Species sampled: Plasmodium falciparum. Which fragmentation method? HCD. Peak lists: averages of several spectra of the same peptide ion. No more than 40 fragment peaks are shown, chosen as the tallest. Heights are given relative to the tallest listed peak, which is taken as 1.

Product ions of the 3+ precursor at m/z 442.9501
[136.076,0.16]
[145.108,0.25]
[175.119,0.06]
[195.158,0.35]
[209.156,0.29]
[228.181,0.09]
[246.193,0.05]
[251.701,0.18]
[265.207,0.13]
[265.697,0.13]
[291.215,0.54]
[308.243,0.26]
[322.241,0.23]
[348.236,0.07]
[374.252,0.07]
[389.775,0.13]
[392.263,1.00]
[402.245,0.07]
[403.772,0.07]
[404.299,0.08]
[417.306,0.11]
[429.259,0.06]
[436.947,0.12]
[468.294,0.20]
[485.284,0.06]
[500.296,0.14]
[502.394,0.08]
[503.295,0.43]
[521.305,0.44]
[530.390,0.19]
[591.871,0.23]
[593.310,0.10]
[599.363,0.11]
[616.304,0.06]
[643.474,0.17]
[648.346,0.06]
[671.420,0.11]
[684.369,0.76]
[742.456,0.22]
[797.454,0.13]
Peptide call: [+144.1021]-K[+144.1021]ILYETK[+144.1021]
Conf.: 99%
Next best: none
Mods: an iTRAQ 4-plex tag on the N-terminus, an iTRAQ 4-plex tag on K1 and an iTRAQ 4-plex tag on K7; Intensity explained: 67%; Bonds covered: 6 of 6; Residues whose order the peaks leave open: none
Fragment annotation: y1 (291.22); y2 (392.26); y3 (521.31); y4 (684.37); y5 (797.45); b1 (417.31); b1^2 (209.16); b2 (530.39); b2^2 (265.70); b3 (643.47); b3^2 (322.24); b4^2 (403.77); b5^2 (468.29); y2-H2O (374.25); y3-H2O (503.30); a2 (502.39); precursor-H2O^3 (436.95); Y immonium (136.08); cleaved tag (145.11)